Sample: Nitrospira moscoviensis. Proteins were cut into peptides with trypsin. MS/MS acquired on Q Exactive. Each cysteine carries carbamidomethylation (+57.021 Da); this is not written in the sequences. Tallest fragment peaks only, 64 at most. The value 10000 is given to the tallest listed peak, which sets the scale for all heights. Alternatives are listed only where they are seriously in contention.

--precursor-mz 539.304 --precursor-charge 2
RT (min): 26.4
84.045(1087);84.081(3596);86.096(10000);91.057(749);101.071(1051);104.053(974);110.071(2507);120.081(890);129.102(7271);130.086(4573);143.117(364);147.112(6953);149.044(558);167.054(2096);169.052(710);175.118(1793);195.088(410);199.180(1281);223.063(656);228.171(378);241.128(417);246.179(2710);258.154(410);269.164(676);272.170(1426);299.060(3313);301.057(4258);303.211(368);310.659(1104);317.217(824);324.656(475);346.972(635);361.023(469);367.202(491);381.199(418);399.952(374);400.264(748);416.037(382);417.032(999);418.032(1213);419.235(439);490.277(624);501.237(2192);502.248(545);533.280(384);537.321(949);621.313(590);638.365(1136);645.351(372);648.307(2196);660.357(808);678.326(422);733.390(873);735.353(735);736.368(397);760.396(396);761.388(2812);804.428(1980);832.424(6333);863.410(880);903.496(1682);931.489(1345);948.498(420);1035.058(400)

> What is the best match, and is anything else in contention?
TRQDFLAVK (0.99)

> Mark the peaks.
86.10 imm. L/I, 129.10 y1-H2O+, 147.11 y1+, 832.42 b7+, 130.09 y1-NH3+, 84.08 imm. K-NH3, 761.39 b6+, 246.18 y2+, 648.31 b5+, 501.24 b4+, 804.43 a7+, 903.50 a8+, 931.49 b8+, 84.05 imm. Q-NH3, 101.07 imm. Q, 120.08 imm. F, 733.39 a6+, 317.22 y3+, 324.66 b5++, 381.20 b6++, 241.13 b2-NH3+, 258.15 b2+
Probably mixed in: RYVAMGGQITHKPR (3+, m/z 538.62): 175.12 y1+, 272.17 y2+, 400.26 y3+, 419.24 b3+, 490.28 b4+, 537.32 y4+, 621.31 b5+, 638.37 y5+, 735.35 b7+, 863.41 b8+